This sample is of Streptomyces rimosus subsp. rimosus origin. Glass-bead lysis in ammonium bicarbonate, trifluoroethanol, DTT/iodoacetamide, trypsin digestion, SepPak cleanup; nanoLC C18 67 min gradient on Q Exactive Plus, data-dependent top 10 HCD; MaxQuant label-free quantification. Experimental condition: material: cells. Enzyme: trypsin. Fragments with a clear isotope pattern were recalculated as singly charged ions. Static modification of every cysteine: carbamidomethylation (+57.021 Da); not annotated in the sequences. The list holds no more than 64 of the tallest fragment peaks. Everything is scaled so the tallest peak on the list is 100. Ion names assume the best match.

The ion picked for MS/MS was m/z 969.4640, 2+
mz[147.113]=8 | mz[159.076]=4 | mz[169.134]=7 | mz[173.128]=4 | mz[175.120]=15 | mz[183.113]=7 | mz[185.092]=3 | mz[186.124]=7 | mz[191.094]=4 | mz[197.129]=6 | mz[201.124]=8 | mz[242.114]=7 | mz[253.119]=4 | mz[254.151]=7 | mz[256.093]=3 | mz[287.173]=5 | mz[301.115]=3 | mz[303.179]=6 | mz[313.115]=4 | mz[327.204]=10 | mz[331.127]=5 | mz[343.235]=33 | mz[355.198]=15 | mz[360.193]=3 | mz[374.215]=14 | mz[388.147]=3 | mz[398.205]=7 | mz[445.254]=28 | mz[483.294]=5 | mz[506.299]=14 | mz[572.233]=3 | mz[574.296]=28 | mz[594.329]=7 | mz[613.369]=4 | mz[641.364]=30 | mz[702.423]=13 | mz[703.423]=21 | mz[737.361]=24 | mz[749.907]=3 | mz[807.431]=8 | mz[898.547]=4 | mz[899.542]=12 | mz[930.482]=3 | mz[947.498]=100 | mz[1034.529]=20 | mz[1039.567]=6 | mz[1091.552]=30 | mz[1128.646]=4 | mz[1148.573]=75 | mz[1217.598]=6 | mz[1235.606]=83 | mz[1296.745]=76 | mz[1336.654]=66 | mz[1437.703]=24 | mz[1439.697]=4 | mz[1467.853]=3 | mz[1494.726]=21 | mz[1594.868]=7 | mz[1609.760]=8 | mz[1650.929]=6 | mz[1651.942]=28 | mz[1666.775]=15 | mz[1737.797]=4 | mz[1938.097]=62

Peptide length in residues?
Residues: 20.

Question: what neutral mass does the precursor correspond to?
The neutral mass is 1936.913 Da, from (m/z − 1.00728) × 2.

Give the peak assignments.
175.120 y1; 303.179 y2; 374.215 y3; 445.254 y4; 574.296 y5; 737.361 y6; 947.498 y8; 1034.529 y9; 1091.552 y10; 1148.573 y11; 1235.606 y12; 1336.654 y13; 1437.703 y14; 1494.726 y15; 1609.760 y16; 1666.775 y17; 1737.797 y18; 201.124 b2; 1217.598 y12-H2O; 183.113 b2-H2O; 254.151 b3-H2O; 173.128 a2; 159.076 internal-SA; 185.092 internal-SP; 242.114 internal-GSP; 301.115 internal-AGN(deam)G; 331.127 internal-SAGN(deam); 355.198 internal-GSPL

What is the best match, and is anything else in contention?
LSAGN(deam)GTTSGGSPLYEAAQR
How sure: confident

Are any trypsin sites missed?
Missed cleavages: none.

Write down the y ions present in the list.
y1, y2, y3, y4, y5, y6, y8, y9, y10, y11, y12, y13, y14, y15, y16, y17 and y18.